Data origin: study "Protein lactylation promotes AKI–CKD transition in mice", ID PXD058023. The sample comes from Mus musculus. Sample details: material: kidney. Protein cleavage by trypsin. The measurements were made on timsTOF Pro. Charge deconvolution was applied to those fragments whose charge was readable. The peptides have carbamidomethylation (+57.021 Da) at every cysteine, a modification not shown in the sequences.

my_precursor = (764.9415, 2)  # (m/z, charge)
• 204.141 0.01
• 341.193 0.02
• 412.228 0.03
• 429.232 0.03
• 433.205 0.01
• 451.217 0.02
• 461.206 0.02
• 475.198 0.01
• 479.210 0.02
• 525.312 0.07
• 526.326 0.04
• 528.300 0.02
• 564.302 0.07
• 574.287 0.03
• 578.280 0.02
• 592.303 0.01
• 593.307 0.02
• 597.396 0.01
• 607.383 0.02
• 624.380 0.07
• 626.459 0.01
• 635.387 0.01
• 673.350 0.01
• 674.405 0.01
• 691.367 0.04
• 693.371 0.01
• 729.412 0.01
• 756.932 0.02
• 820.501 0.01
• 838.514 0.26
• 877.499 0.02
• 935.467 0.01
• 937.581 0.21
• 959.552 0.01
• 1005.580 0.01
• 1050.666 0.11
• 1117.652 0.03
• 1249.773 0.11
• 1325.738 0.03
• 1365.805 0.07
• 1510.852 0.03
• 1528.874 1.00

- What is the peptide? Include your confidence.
  YDSLLVK(hib)VIAHGK
Confidence: 90%

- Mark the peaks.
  {"y3": 341.19, "y4": 412.23, "internal DSLL": 429.23, "a4": 451.22, "b4-H2O": 461.21, "b4": 479.21, "y5": 525.31, "a5": 564.30, "b5-H2O": 574.29, "b5": 592.30, "y6": 624.38, "b6-H2O": 673.35, "y12-H2O²⁺": 674.41, "b6": 691.37, "y7": 838.51, "y8": 937.58, "y9": 1050.67, "b9": 1117.65, "b11": 1325.74, "y12": 1365.81, "precursor": 1528.87}

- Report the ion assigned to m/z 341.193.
  At m/z 341.193 the ion is y3, which denotes the last 3 residues (HGK), charge 1+.

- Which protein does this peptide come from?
  Pyruvate carboxylase, mitochondrial (Pc, Q05920), residues 422 to 434; number of other genes with the same peptide: 1.

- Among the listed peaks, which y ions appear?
  y3, y4, y5, y6, y7, y8, y9 and y12.